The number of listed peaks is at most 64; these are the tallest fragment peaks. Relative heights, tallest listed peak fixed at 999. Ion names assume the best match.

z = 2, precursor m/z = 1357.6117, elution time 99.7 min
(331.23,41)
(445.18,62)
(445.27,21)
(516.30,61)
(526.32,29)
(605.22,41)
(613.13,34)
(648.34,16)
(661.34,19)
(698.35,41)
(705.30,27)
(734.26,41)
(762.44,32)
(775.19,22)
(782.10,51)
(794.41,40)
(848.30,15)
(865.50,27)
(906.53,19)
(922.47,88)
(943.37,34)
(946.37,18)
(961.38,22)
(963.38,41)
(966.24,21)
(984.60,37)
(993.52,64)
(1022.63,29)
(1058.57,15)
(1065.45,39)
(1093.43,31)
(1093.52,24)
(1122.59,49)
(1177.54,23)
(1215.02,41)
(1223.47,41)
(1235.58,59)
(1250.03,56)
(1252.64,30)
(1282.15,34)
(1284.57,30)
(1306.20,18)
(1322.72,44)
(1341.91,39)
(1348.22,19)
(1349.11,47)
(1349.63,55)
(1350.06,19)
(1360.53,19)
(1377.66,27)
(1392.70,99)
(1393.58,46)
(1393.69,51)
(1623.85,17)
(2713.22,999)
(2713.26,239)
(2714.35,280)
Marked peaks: 331.23 [y3] | 445.27 [y4] | 516.30 [y5] | 922.47 [y8] | 993.52 [y9] | 661.34 [y12++] | 1392.70 [y13] | 1223.47 [b10] | 1393.58 [b12] | 1349.11 [precursor-NH3++]
Call: TMEDPQNLM(ox)M(ox)VAAEQAQFMANLAK - 0.35; alternatively TM(ox)EDPQNLM(ox)MVAAEQAQFMANLAK - 0.30; alternatively TM(ox)EDPQNLMM(ox)VAAEQAQFMANLAK - 0.20; alternatively TM(ox)EDP(ox)QNLMMVAAEQAQFMANLAK - 0.05
Localization is not certain.

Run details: Peptides were produced with trypsin as the protease. Instrument = timsTOF Pro.